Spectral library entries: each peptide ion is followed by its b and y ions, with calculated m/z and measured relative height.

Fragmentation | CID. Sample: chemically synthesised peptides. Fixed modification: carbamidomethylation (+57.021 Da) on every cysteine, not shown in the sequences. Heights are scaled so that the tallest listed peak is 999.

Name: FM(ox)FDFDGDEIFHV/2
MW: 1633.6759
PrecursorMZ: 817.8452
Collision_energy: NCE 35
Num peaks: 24
255.145 56 y2
295.111 194 b2
380.187 17 y6^2+
402.214 105 y3
442.180 93 b3
466.211 6 y8^2+
515.298 175 y4
557.206 169 b4
597.259 11 y10^2+
644.340 209 y5
670.793 17 y11^2+
704.275 176 b5
744.311 149 y12^2+
759.306 489 b12^2+
759.367 489 y6
876.323 36 b7
931.416 503 y8
991.350 90 b8
1078.484 341 y9
1120.393 102 b9
1193.511 351 y10
1233.477 108 b10
1340.579 999 y11
1380.545 47 b11

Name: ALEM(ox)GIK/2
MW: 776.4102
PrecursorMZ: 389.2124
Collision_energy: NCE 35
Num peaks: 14
147.113 37 y1
185.128 239 b2
232.631 1 y4^2+
260.197 8 y2
297.152 11 y5^2+
314.171 20 b3
317.218 28 y3
353.694 95 y6^2+
461.206 15 b4
464.254 73 y4
518.228 10 b5
593.296 999 y5
631.312 91 b6
706.380 25 y6

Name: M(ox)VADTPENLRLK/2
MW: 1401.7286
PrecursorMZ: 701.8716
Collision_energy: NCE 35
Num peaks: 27
247.111 144 b2
260.197 28 y2
318.148 183 b3
416.298 113 y3
433.175 324 b4
435.264 85 y7^2+
485.788 288 y8^2+
529.382 66 y4
534.223 166 b5
543.301 46 y9^2+
572.277 39 b10^2+
578.820 325 y10^2+
628.354 67 y11^2+
628.819 67 b11^2+
631.276 5 b6
643.425 169 y5
760.318 21 b7
772.468 35 y6
869.520 999 y7
874.361 12 b8
970.568 779 y8
987.445 29 b9
1085.595 287 y9
1143.546 49 b10
1156.632 310 y10
1255.700 14 y11
1256.630 49 b11

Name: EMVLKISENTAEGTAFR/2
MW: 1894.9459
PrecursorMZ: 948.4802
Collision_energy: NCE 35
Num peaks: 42
322.187 6 y2
360.159 48 b3
393.224 23 y3
426.714 6 y8^2+
465.752 5 b8^2+
473.243 54 b4
494.272 18 y4
548.257 5 y10^2+
551.294 191 y5
573.297 7 b10^2+
591.773 6 y11^2+
601.338 37 b5
648.315 7 y12^2+
673.337 8 b12^2+
680.336 82 y6
712.362 175 y13^2+
714.422 273 b6
751.373 89 y7
752.372 10 b14^2+
768.904 155 y14^2+
787.890 11 b15^2+
801.454 73 b7
818.439 109 y15^2+
852.421 104 y8
861.424 12 b16^2+
930.496 566 b8
966.464 200 y9
1044.539 21 b9
1095.506 158 y10
1145.587 14 b10
1182.539 999 y11
1216.624 27 b11
1295.623 599 y12
1345.667 57 b12
1402.688 19 b13
1423.718 208 y13
1503.736 31 b14
1536.802 41 y14
1574.773 15 b15
1635.870 2 y15
1721.841 52 b16
1766.911 5 y16

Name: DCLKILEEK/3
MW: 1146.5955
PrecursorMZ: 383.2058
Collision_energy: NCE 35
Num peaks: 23
147.113 40 y1
203.103 10 y3^2+
259.126 103 b4^2+
259.645 120 y4^2+
276.065 288 b2
276.155 288 y2
315.668 14 b5^2+
316.187 105 y5^2+
372.210 181 b6^2+
380.234 3 y6^2+
389.149 46 b3
405.198 170 y3
436.731 999 b7^2+
436.776 999 y7^2+
501.252 13 b8^2+
516.792 172 y8^2+
517.244 172 b4
518.282 255 y4
630.328 87 b5
631.366 96 y5
743.412 7 b6
872.455 3 b7
872.545 3 y7

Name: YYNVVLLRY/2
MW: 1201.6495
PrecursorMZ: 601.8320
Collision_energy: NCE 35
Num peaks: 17
182.081 82 y1
327.134 124 b2
332.213 3 y5^2+
338.182 213 y2
441.177 149 b3
451.266 280 y3
511.295 999 b8^2+
540.245 292 b4
564.350 404 y4
639.314 178 b5
663.419 598 y5
752.398 136 b6
762.487 121 y6
865.482 113 b7
876.530 296 y7
1021.583 298 b8
1039.594 17 y8

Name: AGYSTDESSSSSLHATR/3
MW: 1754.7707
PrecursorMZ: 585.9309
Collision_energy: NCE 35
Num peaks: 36
175.119 6 y1
242.635 5 y4^2+
276.167 5 y2
292.129 82 b3
299.177 9 y5^2+
342.693 14 y6^2+
347.204 29 y3
379.161 48 b4
386.209 15 y7^2+
429.725 30 y8^2+
473.241 41 y9^2+
480.209 29 b5
484.263 38 y4
516.757 111 y10^2+
595.236 12 b6
597.347 9 y5
638.792 320 y12^2+
684.379 13 y6
689.316 396 y13^2+
705.294 10 b14^2+
724.278 90 b7
732.832 999 y14^2+
771.411 18 y7
791.337 8 b16^2+
811.310 15 b8
814.363 289 y15^2+
842.874 148 y16^2+
858.443 14 y8
898.342 7 b9
945.475 7 y9
985.375 1 b10
1032.507 6 y10
1072.406 3 b11
1159.439 2 b12
1161.549 1 y11
1272.523 1 b13

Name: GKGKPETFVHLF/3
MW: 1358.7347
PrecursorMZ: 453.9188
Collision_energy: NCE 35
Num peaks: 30
166.086 51 y1
186.124 90 b2
234.650 4 b5^2+
243.145 5 b3
258.152 4 y4^2+
279.170 168 y2
299.171 12 b6^2+
331.687 12 y5^2+
349.695 27 b7^2+
371.240 16 b4
382.211 7 y6^2+
416.229 43 y3
423.229 30 b8^2+
468.293 8 b5
472.764 64 b9^2+
495.258 110 y8^2+
515.298 50 y4
541.293 999 b10^2+
559.306 12 y9^2+
587.816 620 y10^2+
597.835 235 b11^2+
651.864 7 y11^2+
662.366 41 y5
698.383 7 b7
763.414 32 y6
845.452 6 b8
892.456 3 y7
944.520 20 b9
989.509 55 y8
1081.579 1 b10

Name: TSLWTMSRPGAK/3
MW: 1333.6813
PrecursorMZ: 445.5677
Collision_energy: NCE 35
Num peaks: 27
138.089 1 y3^2+
147.113 4 y1
189.087 96 b2
218.150 1 y2
264.666 3 y5^2+
275.171 2 y3
302.171 10 b3
308.182 8 y6^2+
372.224 20 y4
373.703 22 y7^2+
424.226 67 y8^2+
482.239 10 b8^2+
488.250 14 b4
517.266 330 y9^2+
528.325 4 y5
530.766 3 b9^2+
573.808 999 y10^2+
589.298 3 b5
594.795 7 b11^2+
615.357 9 y6
617.324 164 y11^2+
720.339 1 b6
746.398 3 y7
807.371 1 b7
847.445 5 y8
963.472 1 b8
1033.525 1 y9

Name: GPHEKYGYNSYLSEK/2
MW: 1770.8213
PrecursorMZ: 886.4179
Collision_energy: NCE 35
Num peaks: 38
276.155 4 y2
292.140 23 b3
363.187 64 y3
385.185 6 b7^2+
421.183 86 b4
466.717 2 b8^2+
476.271 43 y4
502.240 1 y8^2+
530.751 2 y9^2+
549.278 62 b5
567.254 4 b10^2+
612.283 2 y10^2+
639.335 40 y5
648.786 20 b11^2+
676.330 21 y11^2+
705.328 31 b12^2+
712.341 73 b6
726.367 58 y6
740.851 37 y12^2+
748.844 20 b13^2+
769.363 46 b7
809.381 999 y13^2+
813.365 115 b14^2+
840.410 74 y7
857.907 21 y14^2+
932.426 56 b8
1003.473 61 y8
1046.469 37 b9
1060.495 317 y9
1133.501 25 b10
1223.558 419 y10
1296.564 48 b11
1351.653 196 y11
1409.648 95 b12
1480.695 147 y12
1496.680 23 b13
1617.754 19 y13
1625.723 13 b14

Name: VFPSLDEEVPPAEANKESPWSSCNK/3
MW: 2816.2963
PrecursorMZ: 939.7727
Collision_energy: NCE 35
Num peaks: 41
298.129 12 y5^2+
344.197 6 b3
391.169 2 y6^2+
421.186 12 y3
431.229 11 b4
439.695 9 y7^2+
483.211 11 y8^2+
508.218 30 y4
544.313 97 b5
595.250 40 y5
611.780 24 y10^2+
659.340 58 b6
668.801 59 y11^2+
704.320 128 y12^2+
768.841 84 y13^2+
781.330 13 y6
788.383 92 b7
804.360 45 y14^2+
862.430 6 b16^2+
878.383 132 y7
917.425 215 b8
965.415 86 y8
970.468 79 b18^2+
1016.494 999 b9
1094.457 50 y9
1112.034 31 b20^2+
1113.546 29 b10
1199.066 1 b22^2+
1210.599 12 b11
1222.552 36 y10
1279.081 9 b23^2+
1281.636 25 b12
1336.595 44 y11
1410.679 12 b13
1481.716 7 b14
1595.759 10 b15
1607.712 11 y14
1704.765 6 y15
1723.854 1 b16
1801.817 11 y16
1900.886 1 y17

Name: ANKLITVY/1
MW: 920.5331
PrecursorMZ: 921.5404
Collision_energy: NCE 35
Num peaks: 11
281.150 2 y2
314.182 17 b3
382.197 5 y3
427.266 74 b4
495.281 15 y4
540.350 264 b5
608.365 6 y5
641.398 102 b6
736.460 27 y6
740.466 999 b7
850.503 2 y7